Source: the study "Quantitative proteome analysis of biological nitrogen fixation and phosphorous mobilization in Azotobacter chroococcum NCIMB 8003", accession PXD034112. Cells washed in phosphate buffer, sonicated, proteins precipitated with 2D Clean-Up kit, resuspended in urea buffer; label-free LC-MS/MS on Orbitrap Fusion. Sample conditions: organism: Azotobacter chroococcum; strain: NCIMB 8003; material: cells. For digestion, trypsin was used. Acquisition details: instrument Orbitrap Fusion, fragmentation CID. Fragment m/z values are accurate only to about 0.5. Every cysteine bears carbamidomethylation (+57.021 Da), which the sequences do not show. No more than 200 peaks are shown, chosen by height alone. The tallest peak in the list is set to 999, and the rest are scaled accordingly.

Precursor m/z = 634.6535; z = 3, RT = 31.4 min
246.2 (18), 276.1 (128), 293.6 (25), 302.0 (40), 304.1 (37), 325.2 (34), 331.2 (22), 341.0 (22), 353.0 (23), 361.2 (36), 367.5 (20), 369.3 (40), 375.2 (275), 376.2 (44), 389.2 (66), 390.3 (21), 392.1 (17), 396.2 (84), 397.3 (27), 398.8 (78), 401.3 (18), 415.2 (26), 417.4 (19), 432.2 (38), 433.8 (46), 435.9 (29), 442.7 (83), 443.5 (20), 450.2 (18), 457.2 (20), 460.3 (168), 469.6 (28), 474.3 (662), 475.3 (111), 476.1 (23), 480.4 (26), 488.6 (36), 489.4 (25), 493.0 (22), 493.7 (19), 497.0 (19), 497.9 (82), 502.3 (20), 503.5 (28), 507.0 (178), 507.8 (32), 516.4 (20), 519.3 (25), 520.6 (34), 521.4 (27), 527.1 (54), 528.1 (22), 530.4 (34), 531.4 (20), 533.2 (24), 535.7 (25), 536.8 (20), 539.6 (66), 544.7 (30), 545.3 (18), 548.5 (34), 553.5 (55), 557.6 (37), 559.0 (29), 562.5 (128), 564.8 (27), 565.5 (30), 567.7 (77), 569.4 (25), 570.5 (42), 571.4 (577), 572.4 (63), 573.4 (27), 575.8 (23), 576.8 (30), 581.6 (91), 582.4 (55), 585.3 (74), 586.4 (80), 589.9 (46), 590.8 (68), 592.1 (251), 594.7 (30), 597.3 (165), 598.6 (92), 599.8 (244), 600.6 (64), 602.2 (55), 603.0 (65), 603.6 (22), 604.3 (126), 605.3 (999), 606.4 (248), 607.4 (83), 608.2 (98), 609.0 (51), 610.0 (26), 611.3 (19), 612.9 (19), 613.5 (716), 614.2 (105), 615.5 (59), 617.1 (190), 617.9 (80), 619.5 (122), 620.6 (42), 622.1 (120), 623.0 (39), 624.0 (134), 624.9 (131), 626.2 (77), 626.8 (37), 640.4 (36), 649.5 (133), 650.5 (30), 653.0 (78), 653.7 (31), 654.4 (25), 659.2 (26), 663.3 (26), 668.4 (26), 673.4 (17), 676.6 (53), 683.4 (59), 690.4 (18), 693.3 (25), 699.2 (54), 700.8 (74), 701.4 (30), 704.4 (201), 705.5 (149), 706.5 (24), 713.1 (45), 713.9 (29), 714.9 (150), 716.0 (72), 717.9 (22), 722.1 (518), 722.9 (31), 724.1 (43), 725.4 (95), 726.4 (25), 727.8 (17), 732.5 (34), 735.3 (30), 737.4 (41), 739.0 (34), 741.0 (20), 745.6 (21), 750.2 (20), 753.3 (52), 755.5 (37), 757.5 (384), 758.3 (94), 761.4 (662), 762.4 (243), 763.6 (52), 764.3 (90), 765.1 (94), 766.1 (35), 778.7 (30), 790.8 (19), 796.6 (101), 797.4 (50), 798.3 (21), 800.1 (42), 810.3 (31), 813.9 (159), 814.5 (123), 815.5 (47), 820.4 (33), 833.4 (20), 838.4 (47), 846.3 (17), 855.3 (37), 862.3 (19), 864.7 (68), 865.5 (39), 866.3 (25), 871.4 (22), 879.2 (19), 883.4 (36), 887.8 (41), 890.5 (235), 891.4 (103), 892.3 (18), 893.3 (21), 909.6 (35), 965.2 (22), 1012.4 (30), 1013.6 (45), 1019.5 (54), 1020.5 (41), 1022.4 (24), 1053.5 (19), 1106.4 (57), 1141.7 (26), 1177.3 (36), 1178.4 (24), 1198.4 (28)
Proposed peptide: GAM[+15.9949]LAHKASEEGVMVAER - 99%
PTMs: oxidation on M3
Molecular formula: C78H132N24O27S2
Theoretical neutral mass: 1900.9135 Da
Matched intensity: 49%
Bond coverage: 14 of 17
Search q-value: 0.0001
Neutral mass: 1900.939 Da
Residues whose order the peaks leave open: G1-A2, A16-R18
Assignments: 276.1 -> b3; 375.2 -> y3; 376.2 -> y3 13C; 389.2 -> b4; 390.3 -> b4 13C; 460.3 -> b5; 474.3 -> y4; 475.3 -> y4 13C; 497.9 -> b10-H2O(2+); 507.0 -> b10(2+); 562.5 -> b11-H2O(2+); 571.4 -> b11(2+); 592.1 -> y16(3+); 597.3 -> b6; 599.8 -> b12(2+); 605.3 -> y5; 606.4 -> y5 13C; 649.5 -> b13(2+); 704.4 -> y6; 714.9 -> b14(2+); 722.1 -> y13(2+); 725.4 -> b7; 726.4 -> b7 13C; 757.5 -> y14(2+); 761.4 -> y7; 762.4 -> y7 13C; 764.3 -> b15(2+); 796.6 -> b8; 797.4 -> b8 13C; 813.9 -> y15(2+); 890.5 -> y8; 891.4 -> y8 13C; 1019.5 -> y9; 1020.5 -> y9 13C